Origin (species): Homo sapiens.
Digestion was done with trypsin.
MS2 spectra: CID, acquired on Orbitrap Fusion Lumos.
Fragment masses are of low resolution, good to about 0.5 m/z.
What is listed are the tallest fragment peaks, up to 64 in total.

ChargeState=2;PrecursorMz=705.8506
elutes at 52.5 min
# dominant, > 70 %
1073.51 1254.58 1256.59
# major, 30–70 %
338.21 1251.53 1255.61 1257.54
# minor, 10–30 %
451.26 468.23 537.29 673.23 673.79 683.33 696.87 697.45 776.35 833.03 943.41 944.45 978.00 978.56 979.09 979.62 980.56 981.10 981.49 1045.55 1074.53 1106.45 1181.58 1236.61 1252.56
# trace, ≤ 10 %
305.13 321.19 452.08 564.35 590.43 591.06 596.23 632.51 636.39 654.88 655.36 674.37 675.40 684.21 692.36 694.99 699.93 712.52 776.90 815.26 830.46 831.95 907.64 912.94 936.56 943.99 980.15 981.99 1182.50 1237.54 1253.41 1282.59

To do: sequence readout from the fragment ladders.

The precursor at m/z 705.8506, charge 2+, has a neutral mass of 1409.687 Da.

Starting from water plus a proton (19.018), the y series reads from the C-terminus:
y2 338.21: +319.19 = possibly R + Y
y? 815.26: +477.05 = an unresolved gap
y? 943.41: +128.15 = Q
From the final y ion to the full peptide (MH+): 467.28 = Y with the terminal +304.21

b ladder from the N-terminus, baseline proton = 1.007:
b1 468.23: +467.22 = Y with the terminal +304.21
b2 596.23: +128.00 = Q
b3 683.33: +87.10 = S
b4 830.46: +147.13 = F
b6 1073.51: +243.05 = possibly D + Q, or E + N, or G + W, or R + S
b7 1236.61: +163.10 = Y
Delta (MH+ - H2O - last b): 156.07 = R

That gives [TMTpro]-YQSF[gap 243.05]YR; these steps do not settle the rest.

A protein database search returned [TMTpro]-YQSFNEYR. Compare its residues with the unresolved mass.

NE weighs 243.086, for the gap of 243.05.
Whole peptide: calculated 1409.690 Da, measured 1409.687.

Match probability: 0.99
Assignments:
321.19 y2-NH3
338.21 y2
468.23 b1
564.35 y4-NH3
596.23 b2
655.36 a3
683.33 b3
684.21 b3+i
696.87 prec-H2O²⁺
815.26 y6
830.46 b4
943.41 y7
1045.55 a6
1073.51 b6
1074.53 b6+i
1236.61 b7
1237.54 b7+i